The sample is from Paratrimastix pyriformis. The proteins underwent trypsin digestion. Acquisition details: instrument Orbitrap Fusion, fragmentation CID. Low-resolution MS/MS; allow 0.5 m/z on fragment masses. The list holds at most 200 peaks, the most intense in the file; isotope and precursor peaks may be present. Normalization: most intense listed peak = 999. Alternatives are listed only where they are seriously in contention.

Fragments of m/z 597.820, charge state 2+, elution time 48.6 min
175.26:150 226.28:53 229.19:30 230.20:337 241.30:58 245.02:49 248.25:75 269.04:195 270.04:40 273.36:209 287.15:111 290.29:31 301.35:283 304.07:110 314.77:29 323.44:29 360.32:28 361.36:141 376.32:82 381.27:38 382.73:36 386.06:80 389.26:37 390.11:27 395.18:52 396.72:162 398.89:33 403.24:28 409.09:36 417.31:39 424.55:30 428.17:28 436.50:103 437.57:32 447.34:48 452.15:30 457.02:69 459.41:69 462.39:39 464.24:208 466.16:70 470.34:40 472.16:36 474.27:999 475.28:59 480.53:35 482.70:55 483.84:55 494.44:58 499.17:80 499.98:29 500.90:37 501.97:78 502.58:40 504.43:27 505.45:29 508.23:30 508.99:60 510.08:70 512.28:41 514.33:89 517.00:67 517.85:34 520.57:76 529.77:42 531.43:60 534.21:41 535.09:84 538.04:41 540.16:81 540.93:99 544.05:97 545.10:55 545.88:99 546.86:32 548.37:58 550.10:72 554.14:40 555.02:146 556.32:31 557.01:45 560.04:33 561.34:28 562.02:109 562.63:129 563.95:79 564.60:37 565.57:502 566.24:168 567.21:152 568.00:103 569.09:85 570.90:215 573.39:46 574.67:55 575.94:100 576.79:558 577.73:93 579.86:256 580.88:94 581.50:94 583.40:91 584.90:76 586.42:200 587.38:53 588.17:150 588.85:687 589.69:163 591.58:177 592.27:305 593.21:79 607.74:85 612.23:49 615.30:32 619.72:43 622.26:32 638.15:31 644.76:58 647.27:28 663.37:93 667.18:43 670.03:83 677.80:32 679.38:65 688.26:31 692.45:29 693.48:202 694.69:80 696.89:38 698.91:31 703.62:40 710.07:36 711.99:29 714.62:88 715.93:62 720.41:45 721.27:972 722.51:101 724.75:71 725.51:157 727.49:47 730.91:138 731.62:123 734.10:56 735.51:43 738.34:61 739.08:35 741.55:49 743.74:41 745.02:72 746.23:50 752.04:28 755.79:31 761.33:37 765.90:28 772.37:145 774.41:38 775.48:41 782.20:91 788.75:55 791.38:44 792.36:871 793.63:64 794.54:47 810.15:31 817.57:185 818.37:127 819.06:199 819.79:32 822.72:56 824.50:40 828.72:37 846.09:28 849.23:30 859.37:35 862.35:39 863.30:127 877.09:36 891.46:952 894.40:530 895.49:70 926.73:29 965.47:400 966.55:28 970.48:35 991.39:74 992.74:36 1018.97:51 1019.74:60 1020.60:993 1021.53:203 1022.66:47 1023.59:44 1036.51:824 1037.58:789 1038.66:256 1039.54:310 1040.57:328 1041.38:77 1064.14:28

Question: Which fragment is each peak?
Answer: 474.27 y4 | 1020.60 b7 | 721.27 b4 | 891.46 b6 | 792.36 b5 | 588.85 p-H2O^2 | 894.40 y7 | 592.27 b3 | 464.24 b2 | 1021.53 b7 M+1 | 287.15 y2-NH3 | 304.07 y2 | 593.21 b3 M+1 | 895.49 y7 M+1 | 475.28 y4 M+1 | 774.41 b5-H2O | 403.24 y3

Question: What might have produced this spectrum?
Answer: (tmt)-AYQEAVER 99%

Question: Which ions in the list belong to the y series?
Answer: y2, y3, y4 and y7.

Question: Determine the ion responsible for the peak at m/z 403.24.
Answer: That's y3 at m/z 403.24, in other words the last 3 residues (VER), charge 1+.